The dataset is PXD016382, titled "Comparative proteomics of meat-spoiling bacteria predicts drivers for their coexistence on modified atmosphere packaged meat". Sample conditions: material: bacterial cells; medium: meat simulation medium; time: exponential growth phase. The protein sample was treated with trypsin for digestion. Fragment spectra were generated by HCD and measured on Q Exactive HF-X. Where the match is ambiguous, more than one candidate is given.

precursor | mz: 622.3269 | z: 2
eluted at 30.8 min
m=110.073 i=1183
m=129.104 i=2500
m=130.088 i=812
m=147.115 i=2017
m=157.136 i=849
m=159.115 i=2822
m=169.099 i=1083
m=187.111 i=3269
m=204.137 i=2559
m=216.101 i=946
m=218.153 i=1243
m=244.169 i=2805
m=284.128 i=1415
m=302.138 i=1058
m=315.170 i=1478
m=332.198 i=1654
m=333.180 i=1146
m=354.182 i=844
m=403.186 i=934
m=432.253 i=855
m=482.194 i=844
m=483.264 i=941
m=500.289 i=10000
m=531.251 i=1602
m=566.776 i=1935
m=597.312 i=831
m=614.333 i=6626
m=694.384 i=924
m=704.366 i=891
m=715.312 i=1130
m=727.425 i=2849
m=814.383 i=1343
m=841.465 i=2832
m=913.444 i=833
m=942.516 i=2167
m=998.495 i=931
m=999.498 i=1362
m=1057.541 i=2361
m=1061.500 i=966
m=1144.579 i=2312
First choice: VSDTNLNPANAK - firm
PTMs: none
Elemental formula: C51H86N16O20
Bond coverage: 10 of 11
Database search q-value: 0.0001
Precursor neutral mass: 1242.639 Da
Fragment assignments: 500.289 is y5, 614.333 is y6, 187.111 is b2, 727.425 is y7, 841.465 is y8, 159.115 is a2, 129.104 is y1-H2O, 1057.541 is y10, 1144.579 is y11, 942.516 is y9, 147.115 is y1, 332.198 is y3, 315.170 is y3-NH3, 284.128 is b3-H2O, 218.153 is y2, 169.099 is b2-H2O, 302.138 is b3, 216.101 is int. TN, 483.264 is y5-NH3, 403.186 is b4, 354.182 is int. PANA, 597.312 is y6-NH3, 130.088 is y1-NH3
Likely also present: IADDHYVVEGK (2+, m/z 623.32): 204.137 is y2, 333.180 is y3, 432.253 is y4, 694.384 is y6, 715.312 is b6, 814.383 is b7, 1061.500 is y9